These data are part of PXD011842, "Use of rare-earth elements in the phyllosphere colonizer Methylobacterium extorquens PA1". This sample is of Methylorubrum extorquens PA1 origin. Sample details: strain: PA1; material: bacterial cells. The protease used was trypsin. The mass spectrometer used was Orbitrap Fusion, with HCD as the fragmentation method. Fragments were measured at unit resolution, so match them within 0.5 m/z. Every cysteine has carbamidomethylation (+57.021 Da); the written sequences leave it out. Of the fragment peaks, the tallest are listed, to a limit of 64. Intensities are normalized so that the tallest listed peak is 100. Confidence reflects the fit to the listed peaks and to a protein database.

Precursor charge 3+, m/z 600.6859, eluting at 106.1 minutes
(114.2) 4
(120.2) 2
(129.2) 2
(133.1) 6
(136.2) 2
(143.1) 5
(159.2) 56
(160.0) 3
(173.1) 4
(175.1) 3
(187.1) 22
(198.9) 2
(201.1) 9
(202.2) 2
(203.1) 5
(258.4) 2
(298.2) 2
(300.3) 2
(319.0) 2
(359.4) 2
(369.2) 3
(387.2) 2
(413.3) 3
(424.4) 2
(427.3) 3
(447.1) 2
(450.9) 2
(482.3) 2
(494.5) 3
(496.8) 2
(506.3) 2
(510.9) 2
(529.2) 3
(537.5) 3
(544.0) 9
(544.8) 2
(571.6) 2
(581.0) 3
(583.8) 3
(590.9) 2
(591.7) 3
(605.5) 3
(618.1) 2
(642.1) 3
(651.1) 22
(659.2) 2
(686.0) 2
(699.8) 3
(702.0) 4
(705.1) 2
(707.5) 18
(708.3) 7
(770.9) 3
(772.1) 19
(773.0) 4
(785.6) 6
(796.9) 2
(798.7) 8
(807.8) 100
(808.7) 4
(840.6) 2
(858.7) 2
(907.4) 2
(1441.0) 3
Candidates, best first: {"SVAELTIGEIVMLLRR": "very likely, 90%"}
Calculated mass: 1799.0339 Da
Precursor mass error: +1.1 ppm
Share of listed intensity explained: 62%
Precursor neutral mass: 1799.036 Da
Stretches of unproven order: S1-V2, T6-I7, G8-R15
Fragment assignments: 159.2 is a2, 175.1 is y1, 187.1 is b2, 369.2 is b4-H2O, 387.2 is b4, 427.3 is y3-NH3, 482.3 is b5-H2O, 544.0 is y9²⁺, 651.1 is y11²⁺, 707.5 is y12²⁺, 772.1 is y13²⁺, 807.8 is y14²⁺